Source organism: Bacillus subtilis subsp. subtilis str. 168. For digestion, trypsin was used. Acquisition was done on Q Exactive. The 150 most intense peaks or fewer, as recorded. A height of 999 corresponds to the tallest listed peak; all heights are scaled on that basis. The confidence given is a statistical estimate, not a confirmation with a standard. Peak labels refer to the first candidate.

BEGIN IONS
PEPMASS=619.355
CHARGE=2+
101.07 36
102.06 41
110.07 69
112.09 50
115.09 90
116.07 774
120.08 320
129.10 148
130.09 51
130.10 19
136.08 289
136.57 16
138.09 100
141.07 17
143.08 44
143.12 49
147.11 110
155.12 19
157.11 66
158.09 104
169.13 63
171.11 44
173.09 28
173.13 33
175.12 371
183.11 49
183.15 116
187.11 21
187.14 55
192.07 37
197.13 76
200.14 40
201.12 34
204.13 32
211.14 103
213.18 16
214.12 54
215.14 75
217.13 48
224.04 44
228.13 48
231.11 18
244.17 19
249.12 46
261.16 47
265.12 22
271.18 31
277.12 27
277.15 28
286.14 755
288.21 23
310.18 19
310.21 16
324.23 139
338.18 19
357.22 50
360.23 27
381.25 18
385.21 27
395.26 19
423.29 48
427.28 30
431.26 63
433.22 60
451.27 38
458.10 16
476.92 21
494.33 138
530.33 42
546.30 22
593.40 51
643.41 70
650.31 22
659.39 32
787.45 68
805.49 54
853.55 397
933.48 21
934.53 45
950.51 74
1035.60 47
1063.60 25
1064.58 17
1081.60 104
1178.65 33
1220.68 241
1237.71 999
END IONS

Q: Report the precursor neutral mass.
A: A neutral mass of 1236.695 Da follows from (m/z − 1.00728) × 2.

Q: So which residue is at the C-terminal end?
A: Arginine, i.e. R.

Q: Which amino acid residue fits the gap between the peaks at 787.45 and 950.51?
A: The residue matching the gap of 163.06 is tyrosine (Y), residue mass 163.06.

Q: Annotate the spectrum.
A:
ion	m/z
y1	175.12
y2	288.21
y3	451.27
y6	805.49
y7	934.53
y8	1081.60
b3	433.22
b4	546.30
b5	659.39
b6	787.45
b7	950.51
b8	1063.60
y1-H2O	157.11
y1-NH3	158.09
y2-NH3	271.18
y8-NH3	1064.58
b7-NH3	933.48
a8	1035.60
precursor	1237.71
imm Q	101.07
imm E	102.06
imm R-NH3	112.09
imm F	120.08
imm Y	136.08

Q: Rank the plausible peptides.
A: RFEILQYIR
How sure: very strong

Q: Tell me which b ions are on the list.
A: b3, b4, b5, b6, b7 and b8.